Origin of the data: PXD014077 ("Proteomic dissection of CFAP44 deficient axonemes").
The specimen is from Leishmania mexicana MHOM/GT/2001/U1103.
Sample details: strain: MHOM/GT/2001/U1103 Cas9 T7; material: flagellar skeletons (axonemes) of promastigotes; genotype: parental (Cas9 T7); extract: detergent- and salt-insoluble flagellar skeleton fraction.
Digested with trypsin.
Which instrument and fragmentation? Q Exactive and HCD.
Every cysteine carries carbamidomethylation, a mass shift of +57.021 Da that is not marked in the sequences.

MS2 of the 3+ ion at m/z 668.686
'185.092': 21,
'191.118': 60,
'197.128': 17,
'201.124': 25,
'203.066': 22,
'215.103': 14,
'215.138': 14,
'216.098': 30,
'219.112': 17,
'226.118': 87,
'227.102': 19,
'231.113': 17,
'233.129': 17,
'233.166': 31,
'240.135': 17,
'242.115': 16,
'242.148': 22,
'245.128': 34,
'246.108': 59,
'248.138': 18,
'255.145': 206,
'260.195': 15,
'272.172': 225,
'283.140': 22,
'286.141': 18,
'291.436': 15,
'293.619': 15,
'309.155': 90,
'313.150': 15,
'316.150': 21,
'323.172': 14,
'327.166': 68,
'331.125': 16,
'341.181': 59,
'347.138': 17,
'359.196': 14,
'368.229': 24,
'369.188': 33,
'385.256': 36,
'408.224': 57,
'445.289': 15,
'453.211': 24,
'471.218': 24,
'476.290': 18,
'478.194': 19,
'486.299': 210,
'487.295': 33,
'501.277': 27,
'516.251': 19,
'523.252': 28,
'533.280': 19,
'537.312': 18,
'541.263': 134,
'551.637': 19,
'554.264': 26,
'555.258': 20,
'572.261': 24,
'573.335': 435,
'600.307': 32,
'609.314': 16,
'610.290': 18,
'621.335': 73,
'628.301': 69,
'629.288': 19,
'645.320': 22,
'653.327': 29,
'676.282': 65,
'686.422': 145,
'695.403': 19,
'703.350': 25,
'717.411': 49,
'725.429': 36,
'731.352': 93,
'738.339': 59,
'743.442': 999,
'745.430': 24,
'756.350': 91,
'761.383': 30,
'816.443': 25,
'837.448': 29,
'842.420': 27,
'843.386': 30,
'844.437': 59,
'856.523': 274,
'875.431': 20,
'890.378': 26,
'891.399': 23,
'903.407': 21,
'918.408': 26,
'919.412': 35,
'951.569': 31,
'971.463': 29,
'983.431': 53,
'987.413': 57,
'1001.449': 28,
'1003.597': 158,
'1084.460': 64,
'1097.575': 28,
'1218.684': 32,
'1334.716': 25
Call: SASPGATVDSQFIGLSTLPR (prob. 99%)
Calculated monoisotopic mass: 2003.0324 Da
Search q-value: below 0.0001
From protein: Starmaker (LMXM_25_1820, E9AXR4)
Position in protein: 47-66
Interpreted peaks:
743.44 → y7
573.34 → y5
856.52 → y8
272.17 → y2
486.30 → y4
255.15 → y2-NH3
1003.60 → y9
686.42 → y6
541.26 → internal PGATVD
226.12 → internal PGA
327.17 → internal PGAT
246.11 → b3
983.43 → b11-H2O
385.26 → y3
725.43 → y7-H2O
1218.68 → y11
216.10 → internal SQ
653.33 → b8-H2O
1001.45 → b11
201.12 → internal TV
572.26 → b7
368.23 → y3-NH3
453.21 → b6-H2O
471.22 → b6
203.07 → internal DS
316.15 → internal TVD
185.09 → internal SP
478.19 → internal DSQF
197.13 → internal TL-H2O
242.12 → internal SPG
331.13 → internal DSQ
313.15 → internal ASPG
215.14 → internal TL
215.10 → internal VD